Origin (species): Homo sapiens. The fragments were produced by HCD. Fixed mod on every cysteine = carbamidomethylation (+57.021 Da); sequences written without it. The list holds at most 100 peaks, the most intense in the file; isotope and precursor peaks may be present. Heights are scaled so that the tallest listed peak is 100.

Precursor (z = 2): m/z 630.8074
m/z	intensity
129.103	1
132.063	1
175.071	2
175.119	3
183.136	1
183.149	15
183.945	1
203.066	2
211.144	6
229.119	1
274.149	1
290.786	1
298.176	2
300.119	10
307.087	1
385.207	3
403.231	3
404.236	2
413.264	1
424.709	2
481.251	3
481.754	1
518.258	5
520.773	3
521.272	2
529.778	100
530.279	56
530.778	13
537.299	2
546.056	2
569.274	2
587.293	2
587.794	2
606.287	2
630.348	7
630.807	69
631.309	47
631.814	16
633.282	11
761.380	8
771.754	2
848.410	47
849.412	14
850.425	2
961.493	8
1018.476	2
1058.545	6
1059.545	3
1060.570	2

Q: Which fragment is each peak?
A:
* 175.119 = y1 +R
* 403.231 = y3 +VE
* 518.258 = y4 +D
* 633.282 = y5 +D
* 761.380 = y6 +K
* 848.410 = y7 +S
* 424.709 = y7^2
* 961.493 = y8 +I
* 481.251 = y8^2
* 1058.545 = y9 +P
* 529.778 = y9^2
* 587.293 = y10^2 +D
* 203.066 = b2 +SD
* 300.119 = b3 +P
* 520.773 = y9-H2O^2
* 175.071 = a2
* 630.807 = precursor^2
* 183.149 = internal-PI-CO
* 211.144 = internal-PI
* 229.119 = internal-VE
* 298.176 = internal-PIS
* 481.754 = y8^2 13C
* 521.272 = y9-H2O^2 13C
* 530.279 = y9^2 13C
* 530.778 = y9^2 13C2
* 587.794 = y10^2 13C
* 631.309 = precursor^2 13C
* 631.814 = precursor^2 13C2
* 849.412 = y7 13C
* 1059.545 = y9 13C

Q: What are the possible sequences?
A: {"SDPISKDDVER": "99%"}

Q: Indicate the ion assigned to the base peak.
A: The ion at m/z 529.778 is y9^2, corresponding to the last 9 residues (PISKDDVER), charge 2+.

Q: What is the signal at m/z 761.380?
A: Ion: y6. m/z: 761.380. Corresponds to the last 6 residues (KDDVER), charge 1+.